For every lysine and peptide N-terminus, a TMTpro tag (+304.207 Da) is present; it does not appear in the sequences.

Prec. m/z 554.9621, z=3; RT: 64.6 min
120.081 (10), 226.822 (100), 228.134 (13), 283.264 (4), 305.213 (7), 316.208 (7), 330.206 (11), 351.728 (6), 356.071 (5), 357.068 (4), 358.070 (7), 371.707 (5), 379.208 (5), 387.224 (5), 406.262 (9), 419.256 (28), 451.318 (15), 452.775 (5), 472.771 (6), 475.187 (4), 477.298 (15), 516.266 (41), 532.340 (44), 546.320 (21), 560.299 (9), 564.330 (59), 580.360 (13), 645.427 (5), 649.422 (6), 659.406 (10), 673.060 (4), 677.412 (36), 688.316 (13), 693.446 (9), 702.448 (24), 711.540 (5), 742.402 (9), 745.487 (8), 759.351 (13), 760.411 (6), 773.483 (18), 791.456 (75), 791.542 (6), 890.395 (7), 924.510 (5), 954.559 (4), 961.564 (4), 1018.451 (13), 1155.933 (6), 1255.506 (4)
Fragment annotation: 379.21 y3, 516.27 y4, 688.32 y6, 759.35 y7, 890.40 y8, 1018.45 y10, 419.26 b1, 532.34 b2, 645.43 b3, 702.45 b4, 773.48 b5, 745.49 a5, 120.08 immonium F, 305.21 tag ion
Leading candidate: NIIGAMAGN(deam)HGFR, firm
Modified residues: deamidation on N9; Intensity explained: 32%; Protein: RNA-binding protein (Bd2626, Q6MJZ0); Neutral mass: 1661.864 Da

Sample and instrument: For digestion, trypsin was used. Measured on Orbitrap Fusion Lumos.